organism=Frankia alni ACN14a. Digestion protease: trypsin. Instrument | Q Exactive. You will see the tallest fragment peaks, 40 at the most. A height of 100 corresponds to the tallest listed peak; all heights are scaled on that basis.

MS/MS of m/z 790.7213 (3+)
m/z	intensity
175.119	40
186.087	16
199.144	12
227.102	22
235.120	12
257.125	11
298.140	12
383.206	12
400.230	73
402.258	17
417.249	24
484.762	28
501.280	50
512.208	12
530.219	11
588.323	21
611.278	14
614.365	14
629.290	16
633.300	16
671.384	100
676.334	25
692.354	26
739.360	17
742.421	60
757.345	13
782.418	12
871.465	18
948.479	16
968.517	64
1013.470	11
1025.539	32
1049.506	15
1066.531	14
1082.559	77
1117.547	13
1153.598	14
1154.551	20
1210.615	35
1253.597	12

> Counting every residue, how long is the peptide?
Its length is 28 residues.

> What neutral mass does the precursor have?
2369.142 Da, from (m/z − 1.00728) × 3.

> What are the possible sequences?
GGAASDAVGAAAGGFGAGGPEAGLTPQR (99%)

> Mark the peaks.
175.119 is y1 | 400.230 is y3 | 501.280 is y4 | 614.365 is y5 | 671.384 is y6 | 742.421 is y7 | 871.465 is y8 | 968.517 is y9 | 484.762 is y9++ | 1025.539 is y10 | 1082.559 is y11 | 1153.598 is y12 | 1210.615 is y13 | 186.087 is b3 | 257.125 is b4 | 530.219 is b7 | 629.290 is b8 | 757.345 is b10 | 1013.470 is b14 | 383.206 is y3-NH3 | 512.208 is b7-H2O | 611.278 is b8-H2O | 227.102 is int(PE) | 298.140 is int(PEA)